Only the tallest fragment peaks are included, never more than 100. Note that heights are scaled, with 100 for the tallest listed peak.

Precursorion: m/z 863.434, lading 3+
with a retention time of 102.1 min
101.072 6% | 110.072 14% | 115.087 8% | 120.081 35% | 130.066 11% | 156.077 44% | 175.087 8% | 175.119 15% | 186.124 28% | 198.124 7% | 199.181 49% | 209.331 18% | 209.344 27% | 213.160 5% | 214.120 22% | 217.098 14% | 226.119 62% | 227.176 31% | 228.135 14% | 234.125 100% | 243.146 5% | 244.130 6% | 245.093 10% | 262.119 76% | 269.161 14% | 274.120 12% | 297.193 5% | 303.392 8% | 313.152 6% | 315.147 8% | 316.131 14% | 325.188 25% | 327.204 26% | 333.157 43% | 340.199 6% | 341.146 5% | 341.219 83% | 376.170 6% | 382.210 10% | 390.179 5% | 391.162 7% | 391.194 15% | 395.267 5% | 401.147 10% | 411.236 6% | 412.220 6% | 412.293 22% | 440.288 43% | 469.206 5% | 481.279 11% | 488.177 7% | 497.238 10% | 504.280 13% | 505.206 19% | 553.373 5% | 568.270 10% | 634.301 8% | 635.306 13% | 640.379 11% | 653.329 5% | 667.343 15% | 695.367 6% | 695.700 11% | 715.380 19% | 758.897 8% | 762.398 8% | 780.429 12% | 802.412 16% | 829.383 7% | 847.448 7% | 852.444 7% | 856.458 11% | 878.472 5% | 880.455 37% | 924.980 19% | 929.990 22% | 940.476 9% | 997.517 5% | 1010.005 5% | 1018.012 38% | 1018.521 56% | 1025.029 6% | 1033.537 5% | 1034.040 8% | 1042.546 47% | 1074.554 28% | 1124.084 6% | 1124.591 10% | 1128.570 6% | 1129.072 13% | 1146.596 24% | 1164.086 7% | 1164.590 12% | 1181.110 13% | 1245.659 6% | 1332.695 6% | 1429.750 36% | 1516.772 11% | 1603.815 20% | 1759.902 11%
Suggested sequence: NFAGDPQVGVSSPSVQHTLYLSER (prob. 99%)
Modified residues: none
Formula: C113H174N32O38
Theoretical neutral mass: 2587.2667 Da
Explained intensity: 51%
Ions assigned: 101.072 Q immonium | 110.072 H immonium | 120.081 F immonium | 175.119 y1 | 198.124 PQ-28 internal | 226.119 PQ internal | 228.135 QV internal | 234.125 a2 | 244.130 y4-17^2+ | 245.093 b2-17 | 262.119 b2 | 315.147 b3-18 | 316.131 b3-17 | 325.188 PQV internal | 333.157 b3 | 341.146 DPQ internal | 382.210 PQVG internal | 390.179 b4 | 391.162 FAGD internal | 391.194 y3 | 412.220 PSVQ internal | 481.279 PQVGV internal | 488.177 b5-17 | 504.280 y4 | 505.206 b5 | 667.343 y5 | 715.380 y12^2+ | 758.897 y13^2+ | 780.429 y6 | 802.412 y14^2+ | 829.383 b8 | 880.455 y16^2+ | 929.990 y17^2+ | 1033.537 y19-18^2+ | 1034.040 y19-17^2+ | 1042.546 y19^2+ | 1128.570 y21^2+ | 1129.072 y21^2+ 13C | 1146.596 y9 | 1164.086 y22^2+ | 1164.590 y22^2+ 13C | 1245.659 y10 | 1332.695 y11 | 1429.750 y12 | 1516.772 y13 | 1603.815 y14 | 1759.902 y16

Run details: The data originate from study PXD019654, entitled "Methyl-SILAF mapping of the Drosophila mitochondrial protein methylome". Sampled organism(s): Drosophila melanogaster. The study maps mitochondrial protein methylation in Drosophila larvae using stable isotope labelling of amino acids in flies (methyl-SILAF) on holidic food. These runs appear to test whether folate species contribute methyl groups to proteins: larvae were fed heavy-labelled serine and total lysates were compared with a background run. Protease used: trypsin. The technique used to fragment the peptides was HCD.